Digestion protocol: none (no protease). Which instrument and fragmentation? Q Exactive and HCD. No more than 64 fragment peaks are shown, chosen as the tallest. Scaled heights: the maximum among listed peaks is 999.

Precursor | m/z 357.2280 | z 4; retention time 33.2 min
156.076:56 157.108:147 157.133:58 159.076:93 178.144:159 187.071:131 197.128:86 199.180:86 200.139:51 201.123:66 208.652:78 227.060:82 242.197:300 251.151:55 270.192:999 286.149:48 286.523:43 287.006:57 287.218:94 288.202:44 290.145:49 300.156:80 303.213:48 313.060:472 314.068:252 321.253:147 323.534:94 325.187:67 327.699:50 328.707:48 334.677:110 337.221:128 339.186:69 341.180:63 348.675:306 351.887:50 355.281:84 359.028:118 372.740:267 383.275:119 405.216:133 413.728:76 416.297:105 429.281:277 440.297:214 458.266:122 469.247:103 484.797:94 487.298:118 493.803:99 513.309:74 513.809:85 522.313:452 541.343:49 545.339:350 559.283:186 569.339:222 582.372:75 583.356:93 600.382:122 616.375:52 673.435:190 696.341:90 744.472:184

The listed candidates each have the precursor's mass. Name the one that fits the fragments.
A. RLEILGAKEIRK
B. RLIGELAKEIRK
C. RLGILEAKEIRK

Answer: B (RLIGELAKEIRK). Matched b and y fragment ions: 9 for A, 16 for B and 11 for C.

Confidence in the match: secure
Peak annotations: {"y2 +RK": 303.213, "y3 +I": 416.297, "y3 2+": 208.652, "y4 +E": 545.339, "y5 +K": 673.435, "y5 2+": 337.221, "y6 +A": 744.472, "y6 2+": 372.740, "y7 2+ +L": 429.281, "y7 3+": 286.523, "y8 2+ +E": 493.803, "y9 2+ +G": 522.313, "b2 +RL": 270.192, "b3 +I": 383.275, "b4 +G": 440.297, "b5 +E": 569.339, "y3-NH3 2+": 200.139, "y5-NH3 2+": 328.707, "y8-H2O 2+": 484.797, "y9-H2O 2+": 513.309, "a2": 242.197, "a3": 355.281, "a5": 541.343, "int. GE-CO": 159.076, "int. GE": 187.071, "int. IGE": 300.156, "y9-H2O 2+ isotope": 513.809}